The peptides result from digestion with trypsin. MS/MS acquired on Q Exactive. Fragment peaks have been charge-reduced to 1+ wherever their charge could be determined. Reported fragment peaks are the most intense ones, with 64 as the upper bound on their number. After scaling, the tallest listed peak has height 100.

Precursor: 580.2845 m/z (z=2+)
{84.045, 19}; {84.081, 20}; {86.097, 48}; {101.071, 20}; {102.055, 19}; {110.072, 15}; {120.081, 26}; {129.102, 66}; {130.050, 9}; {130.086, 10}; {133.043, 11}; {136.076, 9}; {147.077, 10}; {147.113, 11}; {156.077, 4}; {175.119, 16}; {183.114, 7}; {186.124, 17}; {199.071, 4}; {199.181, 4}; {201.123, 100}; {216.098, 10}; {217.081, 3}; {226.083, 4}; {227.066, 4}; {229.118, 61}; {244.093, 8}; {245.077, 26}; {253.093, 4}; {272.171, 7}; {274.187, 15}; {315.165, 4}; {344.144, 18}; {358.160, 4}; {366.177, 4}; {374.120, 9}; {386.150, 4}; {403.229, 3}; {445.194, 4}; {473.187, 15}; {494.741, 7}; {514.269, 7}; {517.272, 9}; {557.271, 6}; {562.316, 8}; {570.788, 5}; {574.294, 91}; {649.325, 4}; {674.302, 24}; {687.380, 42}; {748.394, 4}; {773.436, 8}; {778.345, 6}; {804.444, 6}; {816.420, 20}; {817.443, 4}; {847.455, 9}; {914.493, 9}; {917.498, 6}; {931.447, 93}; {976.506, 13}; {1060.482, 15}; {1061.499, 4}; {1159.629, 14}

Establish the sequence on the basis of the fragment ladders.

Converting the precursor at m/z 580.2845 (2+) to neutral mass gives 1158.554 Da.

y-ion ladder, read starting at the C-terminus, from H2O plus a proton (19.018):
y1 175.119: +156.101 = R
y2 274.187: +99.068 = V
y3 403.229: +129.042 = E
y4 517.272: +114.043 = N
y5 574.294: +57.022 = G
y6 687.380: +113.086 = L/I
y7 816.420: +129.040 = E
y8 931.447: +115.027 = D
y9 1060.482: +129.035 = E
What remains between the final y ion and the whole peptide (MH+)? 99.08 = V

b series read N-terminus first; origin at a proton (1.007):
b2 229.118: +228.111 = possibly D + L/I, or E + V, or M + P (order not shown)
b3 344.144: +115.026 = D
b4 473.187: +129.043 = E

VEDEIGNEVR is the matched peptide, and its calculated mass is 1158.552 Da. Note that the steps do not separate L from I.

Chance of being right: 99%
Interpreted peaks:
immonium E-H2O 84.045
immonium L/I 86.097
immonium E 102.055
y1 175.119
a2 201.123
internal-NE-CO 216.098
internal-ED-CO 217.081
internal-NE-H2O 226.083
internal-ED-H2O 227.066
b2 229.118
internal-NE 244.093
internal-ED 245.077
y2 274.187
b3 344.144
internal-DEI 358.160
internal-EDE 374.120
y3 403.229
a4 445.194
b4 473.187
y4 517.272
y5-NH3 557.271
y5 574.294
y6 687.380
y7 816.420
y8 931.447
y9 1060.482